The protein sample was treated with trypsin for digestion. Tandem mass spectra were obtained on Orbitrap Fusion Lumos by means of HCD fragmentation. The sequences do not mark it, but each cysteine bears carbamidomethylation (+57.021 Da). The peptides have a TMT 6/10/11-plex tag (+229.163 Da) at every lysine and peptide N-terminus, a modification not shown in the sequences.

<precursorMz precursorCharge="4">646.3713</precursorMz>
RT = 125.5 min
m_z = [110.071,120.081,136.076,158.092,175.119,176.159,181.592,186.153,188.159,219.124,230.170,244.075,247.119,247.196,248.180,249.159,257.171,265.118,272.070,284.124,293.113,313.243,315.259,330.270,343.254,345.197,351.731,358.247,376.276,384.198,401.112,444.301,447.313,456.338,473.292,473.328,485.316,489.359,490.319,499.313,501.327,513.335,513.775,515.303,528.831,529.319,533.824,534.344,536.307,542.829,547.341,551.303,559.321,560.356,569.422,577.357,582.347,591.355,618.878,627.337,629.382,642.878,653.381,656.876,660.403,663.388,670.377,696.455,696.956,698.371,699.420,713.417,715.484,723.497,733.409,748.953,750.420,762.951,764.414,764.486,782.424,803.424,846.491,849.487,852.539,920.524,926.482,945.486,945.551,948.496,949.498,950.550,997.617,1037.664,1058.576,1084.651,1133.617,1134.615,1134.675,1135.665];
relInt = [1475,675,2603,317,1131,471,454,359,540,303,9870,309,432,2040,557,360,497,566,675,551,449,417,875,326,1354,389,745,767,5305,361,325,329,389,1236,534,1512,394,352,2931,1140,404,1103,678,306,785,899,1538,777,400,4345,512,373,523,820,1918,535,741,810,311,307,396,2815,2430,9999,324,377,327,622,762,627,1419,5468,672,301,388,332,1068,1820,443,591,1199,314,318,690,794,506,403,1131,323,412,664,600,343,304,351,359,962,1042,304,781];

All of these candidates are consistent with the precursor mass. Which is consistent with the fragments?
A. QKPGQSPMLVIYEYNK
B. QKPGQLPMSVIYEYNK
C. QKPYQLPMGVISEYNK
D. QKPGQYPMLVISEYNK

A

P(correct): 0.99
Fragment matches:
| m/z | ion |
|---|---|
| 136.076 | immonium Y |
| 230.170 | whole tag |
| 265.118 | int YE-CO |
| 293.113 | int YE |
| 358.247 | b(2)++ |
| 376.276 | y(1) |
| 473.292 | y(2)-NH3 |
| 490.319 | y(2) |
| 499.313 | b(5)++ |
| 533.824 | b(6)-H2O++ |
| 542.829 | b(6)++ |
| 582.347 | b(7)-H2O++ |
| 591.355 | b(7)++ |
| 653.381 | y(3) |
| 656.876 | b(8)++ |
| 713.417 | b(9)++ |
| 715.484 | b(2) |
| 762.951 | b(10)++ |
| 764.414 | y(4)-H2O |
| 782.424 | y(4) |
| 852.539 | b(4)-NH3 |
| 945.486 | y(5) |
| 997.617 | b(5) |
| 1058.576 | y(6) |
| 1084.651 | b(6) |
Probable second peptide in the scan: IADFGLAK, charge 2, m/z 646.90; its peaks: y(2) 447.313, b(3) 529.319, b(5) 733.409, y(5) 764.486, b(6) 846.491, y(7) 950.550